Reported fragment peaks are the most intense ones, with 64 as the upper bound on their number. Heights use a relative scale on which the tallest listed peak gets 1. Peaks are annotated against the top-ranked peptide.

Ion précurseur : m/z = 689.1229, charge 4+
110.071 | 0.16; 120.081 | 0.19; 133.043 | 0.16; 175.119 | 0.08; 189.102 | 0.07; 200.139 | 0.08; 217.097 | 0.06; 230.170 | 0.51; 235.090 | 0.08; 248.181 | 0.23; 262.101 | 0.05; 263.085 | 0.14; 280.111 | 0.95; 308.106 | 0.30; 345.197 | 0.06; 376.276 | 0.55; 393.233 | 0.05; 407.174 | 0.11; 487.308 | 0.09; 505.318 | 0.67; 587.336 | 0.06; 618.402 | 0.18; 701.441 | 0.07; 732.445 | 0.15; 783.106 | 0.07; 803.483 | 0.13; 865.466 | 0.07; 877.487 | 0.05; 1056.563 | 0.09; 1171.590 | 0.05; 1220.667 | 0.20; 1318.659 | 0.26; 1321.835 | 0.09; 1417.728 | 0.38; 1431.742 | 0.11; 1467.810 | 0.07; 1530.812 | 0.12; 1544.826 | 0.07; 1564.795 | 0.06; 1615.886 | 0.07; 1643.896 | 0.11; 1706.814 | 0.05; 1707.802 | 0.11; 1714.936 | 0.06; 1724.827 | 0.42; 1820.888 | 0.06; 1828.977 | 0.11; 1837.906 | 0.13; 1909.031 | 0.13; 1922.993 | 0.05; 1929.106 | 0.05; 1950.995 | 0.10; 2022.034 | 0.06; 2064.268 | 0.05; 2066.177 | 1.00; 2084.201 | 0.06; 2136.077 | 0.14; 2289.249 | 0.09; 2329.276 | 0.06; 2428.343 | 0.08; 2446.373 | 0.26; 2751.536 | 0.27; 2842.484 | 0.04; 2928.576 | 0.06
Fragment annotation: 120.08 = F immonium; 133.04 = a1; 230.17 = tag ion; 280.11 = a2; 308.11 = b2; 376.28 = y1; 407.17 = b3; 487.31 = y2-H2O; 505.32 = y2; 587.34 = int(NDK(+229.16)); 618.40 = y3; 732.45 = y4; 783.11 = y16³⁺; 803.48 = y5; 1706.81 = b12-H2O; 1707.80 = b12-NH3; 1724.83 = b12; 1820.89 = b13-NH3; 1837.91 = b13; 1922.99 = a14; 1929.11 = y13; 1951.00 = b14; 2022.03 = b15; 2136.08 = b16; 2329.28 = y16-H2O; 2428.34 = y17-H2O; 2446.37 = y17
Leading candidate: C(+57.02)FVFDRPTNDK(+229.16)DLLANIEK(+229.16) (99%)
Precursor mass error: +0.0 ppm
Explained intensity: 54%
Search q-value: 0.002
Protein: Guanylate-binding protein 6 (GBP6, Q6ZN66)
Position in protein: 233-251
Precursor neutral mass: 2752.462 Da
Residues whose order the peaks leave open: C1-F2, F4-R6, P7-D12

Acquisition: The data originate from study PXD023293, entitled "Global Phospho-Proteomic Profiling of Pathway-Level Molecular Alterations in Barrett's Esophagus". Sample: Homo sapiens. Experimental condition: material: esophageal biopsy; multiplexed: Barrett's esophagus, paired adjacent normal and non-Barrett's control biopsies. The digesting enzyme was trypsin. The experiment used Q Exactive HF-X as its mass spectrometer. Charge deconvolution was applied to those fragments whose charge was readable.